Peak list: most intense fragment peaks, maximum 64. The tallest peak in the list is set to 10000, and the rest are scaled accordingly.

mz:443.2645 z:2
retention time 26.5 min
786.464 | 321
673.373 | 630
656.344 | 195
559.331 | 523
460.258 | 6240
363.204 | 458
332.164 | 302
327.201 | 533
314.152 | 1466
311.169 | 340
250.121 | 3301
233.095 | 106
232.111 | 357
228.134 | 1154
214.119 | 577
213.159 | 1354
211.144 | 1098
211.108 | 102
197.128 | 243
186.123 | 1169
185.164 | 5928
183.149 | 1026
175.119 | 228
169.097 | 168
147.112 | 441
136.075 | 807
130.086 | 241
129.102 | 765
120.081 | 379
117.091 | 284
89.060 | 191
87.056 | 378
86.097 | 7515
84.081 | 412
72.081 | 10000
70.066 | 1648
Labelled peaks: y(1) +K at 147.112, y(2) +C at 250.121, y(3) +L at 363.204, y(4) +P at 460.258, y(5) +V at 559.331, y(6) +N at 673.373, y(7) +L at 786.464, b(2) +VL at 213.159, b(3) +N at 327.201, y(1)-H2O at 129.102, y(1)-NH3 at 130.086, y(2)-H2O at 232.111, y(2)-NH3 at 233.095, y(6)-NH3 at 656.344, a(2) at 185.164, internal PL-CO at 183.149, internal NV-CO at 186.123, internal VP at 197.128, internal PL at 211.144, internal NV at 214.119, internal LN at 228.134, internal NVP at 311.169, internal PLC at 314.152, P immonium at 70.066, V immonium at 72.081, K-NH3 immonium at 84.081, L/I immonium at 86.097, N immonium at 87.056
Peptide call: VLNVPLCK (confidence 0.99)
Theoretical neutral mass: 884.5154 Da
Explained intensity: 95%
From protein: Folate receptor alpha (FOLR1, P15328)
Location: 129-136
Species: Homo sapiens

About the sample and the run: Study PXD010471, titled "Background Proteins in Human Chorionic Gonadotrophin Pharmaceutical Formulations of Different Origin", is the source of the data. Species of origin: Homo sapiens. Digestion of the proteins employed trypsin. Instrument and fragmentation method: Q Exactive, HCD.